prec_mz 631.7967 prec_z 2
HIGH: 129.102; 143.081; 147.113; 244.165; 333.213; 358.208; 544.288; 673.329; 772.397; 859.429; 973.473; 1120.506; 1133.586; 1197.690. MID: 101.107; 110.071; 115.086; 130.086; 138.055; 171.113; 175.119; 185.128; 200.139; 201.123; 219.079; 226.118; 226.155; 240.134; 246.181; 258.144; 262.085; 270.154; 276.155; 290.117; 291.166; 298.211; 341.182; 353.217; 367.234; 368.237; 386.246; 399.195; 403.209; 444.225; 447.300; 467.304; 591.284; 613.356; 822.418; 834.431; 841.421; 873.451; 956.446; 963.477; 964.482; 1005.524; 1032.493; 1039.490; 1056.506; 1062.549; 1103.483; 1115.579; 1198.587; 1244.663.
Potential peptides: {"AAM[Oxidation]NSVEWNPK": 0.99}
PTMs: oxidation on M3
Monoisotopic mass: 1261.5761 Da
Bonds covered: 9 of 10
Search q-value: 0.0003
Neutral mass: 1261.579 Da
Peak assignments: 101.107 = Imm-K, 115.086 = a2+, 129.102 = y1-H2O+, 130.086 = y1-NH3+, 143.081 = b2+, 147.113 = y1+, 219.079 = internal AM[Oxidation], 226.118 = b3-CH4SO+, 226.155 = y2-H2O+, 244.165 = y2+, 262.085 = internal M[Oxidation]N, 290.117 = b3+, 341.182 = y3-NH3+, 358.208 = y3+, 544.288 = y4+, 673.329 = y5+, 772.397 = y6+, 841.421 = y7-H2O+, 859.429 = y7+, 956.446 = y8-NH3+, 973.473 = y8+, 1056.506 = y9-CH4SO+, 1103.483 = y9-NH3+, 1120.506 = y9+

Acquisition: Sample from Nicotiana benthamiana. Experimental condition: material: leaf nuclear fractions and isolated Cajal bodies; extract: fluorescence-activated sorted nuclei and particles, crosslink reversed; method: label-free, Orbitrap Exploris 480, top20 HCD; pooled peak list. Digestion enzyme: trypsin. The software merged each recognised isotope cluster into one peak at charge 1.